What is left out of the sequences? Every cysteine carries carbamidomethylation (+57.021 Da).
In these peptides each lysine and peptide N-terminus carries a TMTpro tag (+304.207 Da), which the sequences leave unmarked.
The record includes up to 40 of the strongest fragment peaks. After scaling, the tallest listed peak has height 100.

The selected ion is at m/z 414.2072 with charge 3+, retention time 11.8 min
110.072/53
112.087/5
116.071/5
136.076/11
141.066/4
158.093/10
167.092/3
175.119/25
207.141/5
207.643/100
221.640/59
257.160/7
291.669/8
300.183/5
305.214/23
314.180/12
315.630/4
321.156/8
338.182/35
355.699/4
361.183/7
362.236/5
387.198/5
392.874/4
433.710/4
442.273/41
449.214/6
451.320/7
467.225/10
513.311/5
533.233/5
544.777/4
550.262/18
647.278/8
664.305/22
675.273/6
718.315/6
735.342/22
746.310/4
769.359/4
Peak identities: imm. H = 110.072, imm. R-NH3 = 112.087, imm. Y = 136.076, y(1)-NH3 = 158.093, y(1) = 175.119, b(1)++ = 221.640, b(2)++ = 257.160, tag ion = 305.214, b(3)++ = 314.180, y(2)-NH3 = 321.156, y(2) = 338.182, prec-CH4SO+++ = 392.874, b(1) = 442.273, y(3)-H2O = 449.214, y(3) = 467.225, b(2) = 513.311, y(4)-CH4SO = 550.262, y(5)-CH4SO = 664.305, y(6)-CH4SO = 735.342
Match: HANM[Oxidation]EYR, 0.99
Modifications: oxidation on M4 | Calculated mass: 1239.5991 Da | Mass error: +0.5 ppm | Intensity explained: 65% | Cleavages seen: 6 of 6 | Precursor neutral mass: 1239.600 Da | Residues the ladder does not order: none

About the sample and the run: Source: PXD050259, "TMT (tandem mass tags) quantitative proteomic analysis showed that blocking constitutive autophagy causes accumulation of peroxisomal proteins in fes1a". Source organism: Arabidopsis thaliana. The sample: material: seedlings; medium: MS solid medium. Enzyme: trypsin. Acquisition details: instrument Q Exactive HF, fragmentation HCD.